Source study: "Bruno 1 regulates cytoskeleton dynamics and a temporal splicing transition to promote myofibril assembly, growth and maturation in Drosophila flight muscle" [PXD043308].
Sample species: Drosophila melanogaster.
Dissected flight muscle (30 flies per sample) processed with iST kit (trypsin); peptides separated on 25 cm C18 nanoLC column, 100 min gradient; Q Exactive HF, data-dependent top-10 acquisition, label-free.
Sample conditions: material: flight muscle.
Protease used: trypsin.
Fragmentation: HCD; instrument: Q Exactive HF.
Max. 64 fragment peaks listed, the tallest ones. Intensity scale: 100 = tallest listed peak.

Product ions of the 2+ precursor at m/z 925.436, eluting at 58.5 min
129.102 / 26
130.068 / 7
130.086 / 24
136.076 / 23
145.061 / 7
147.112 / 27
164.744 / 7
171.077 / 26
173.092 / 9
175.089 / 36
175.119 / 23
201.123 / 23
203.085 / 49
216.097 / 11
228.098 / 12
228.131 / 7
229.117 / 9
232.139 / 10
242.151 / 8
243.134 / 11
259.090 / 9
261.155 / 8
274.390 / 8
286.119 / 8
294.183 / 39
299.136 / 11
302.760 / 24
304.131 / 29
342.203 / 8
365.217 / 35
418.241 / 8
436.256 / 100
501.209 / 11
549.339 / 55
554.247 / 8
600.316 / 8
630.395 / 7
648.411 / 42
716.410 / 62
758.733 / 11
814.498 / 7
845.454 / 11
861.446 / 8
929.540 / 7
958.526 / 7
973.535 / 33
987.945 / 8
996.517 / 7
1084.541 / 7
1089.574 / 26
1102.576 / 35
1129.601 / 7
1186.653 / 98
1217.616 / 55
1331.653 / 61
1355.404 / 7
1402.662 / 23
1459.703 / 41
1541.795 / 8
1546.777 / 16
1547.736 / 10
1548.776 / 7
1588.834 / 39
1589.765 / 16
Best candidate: MATSGANDED[Dehydrated]EVVIAAFK (confidence 0.70) / MATSGANDEDE[Dehydrated]VVIAAFK (confidence 0.20)
Precursor neutral mass: 1848.857 Da
Peak assignments, taking the likeliest candidate:
147.112	y1
294.183	y2
365.217	y3
436.256	y4
549.339	y5
648.411	y6
973.535	y9
1102.576	y10
1217.616	y11
1331.653	y12
1402.662	y13
1459.703	y14
203.085	b2
304.131	b3
129.102	y1-H2O
130.086	y1-NH3
286.119	b3-H2O
501.209	b6-H2O
175.089	a2
145.061	internal SG
173.092	internal AT
201.123	internal EV-CO
216.097	internal SGA
229.117	internal EV